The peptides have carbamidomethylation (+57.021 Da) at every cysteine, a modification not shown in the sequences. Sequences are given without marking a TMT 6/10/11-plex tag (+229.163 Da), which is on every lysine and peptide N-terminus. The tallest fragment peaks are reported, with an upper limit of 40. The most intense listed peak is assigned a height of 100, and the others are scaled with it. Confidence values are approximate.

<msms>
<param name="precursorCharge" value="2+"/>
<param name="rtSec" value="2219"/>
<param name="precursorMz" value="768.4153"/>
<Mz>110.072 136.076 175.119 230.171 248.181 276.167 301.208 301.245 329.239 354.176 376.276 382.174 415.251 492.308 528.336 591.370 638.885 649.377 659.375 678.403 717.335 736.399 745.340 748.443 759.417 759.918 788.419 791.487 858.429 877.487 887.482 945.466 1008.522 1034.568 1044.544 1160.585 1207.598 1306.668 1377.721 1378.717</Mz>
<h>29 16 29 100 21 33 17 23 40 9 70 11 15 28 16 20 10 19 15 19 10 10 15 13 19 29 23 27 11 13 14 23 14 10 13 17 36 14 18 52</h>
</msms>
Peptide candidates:
1. VYVSLPNEETR | high
Modifications: only the fixed ones
Mass error: -2.2 ppm
Share of listed intensity explained: 46%
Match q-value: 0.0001
Peak identities: imm Y 136.076 | y1 175.119 | intact tag 230.171 | y2 276.167 | a1 301.245 | b1 329.239 | b3 591.370 | b4 678.403 | precursor-H2O++ 759.417 | precursor-H2O++ 13C 759.918 | b5 791.487 | y7 858.429 | y8 945.466 | y10 1207.598

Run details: The sample under study is from Rattus norvegicus. Recorded for this sample: material: adenohypophysis; multiplexed conditions: negative control and GnRH (gonadorelin) treated. Peptides were produced with trypsin as the protease. The fragmentation method was HCD, and the measurements were made on Q Exactive HF.